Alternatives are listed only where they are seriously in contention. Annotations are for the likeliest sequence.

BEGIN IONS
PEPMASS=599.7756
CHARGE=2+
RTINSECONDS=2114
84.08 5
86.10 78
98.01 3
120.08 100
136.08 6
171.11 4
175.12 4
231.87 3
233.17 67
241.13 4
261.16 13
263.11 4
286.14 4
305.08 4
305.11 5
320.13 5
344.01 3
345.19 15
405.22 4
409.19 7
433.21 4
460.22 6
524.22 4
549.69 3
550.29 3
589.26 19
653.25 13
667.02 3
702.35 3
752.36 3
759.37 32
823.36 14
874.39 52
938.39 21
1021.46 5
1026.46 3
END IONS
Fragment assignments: y1 = 175.12 | y3 = 409.19 | y4 = 524.22 | y5 = 653.25 | y7 = 823.36 | y8 = 938.39 | b2 = 261.16 | b4 = 433.21 | y3-CH4SO = 345.19 | y4-CH4SO = 460.22 | y5-CH4SO = 589.26 | y6-CH4SO = 702.35 | y7-CH4SO = 759.37 | y8-CH4SO = 874.39 | y9-CH4SO = 1021.46 | a2 = 233.17 | a4 = 405.22 | internal GL = 171.11 | internal FD = 263.11 | internal DGL = 286.14 | internal FDG = 320.13 | immonium L/I = 86.10 | immonium F = 120.08
Rank 1: LFDGLEDSM[Oxidation]R - 0.99
Modified residues: oxidation on M9 | Molecular formula: C50H79N13O19S | Calculated monoisotopic mass: 1197.5336 Da | Intensity explained: 91% | Backbone bonds with an ion: 7 of 9 | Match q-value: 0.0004 | Stretches of unproven order: L1-F2, S8-M9

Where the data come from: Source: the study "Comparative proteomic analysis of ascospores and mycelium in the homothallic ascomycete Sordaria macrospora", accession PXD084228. Taxon: Sordaria macrospora. Recorded for this sample: genotype: wild type; medium: SWG medium. Protein digestion was performed with trypsin. Setup: Q Exactive HF, HCD.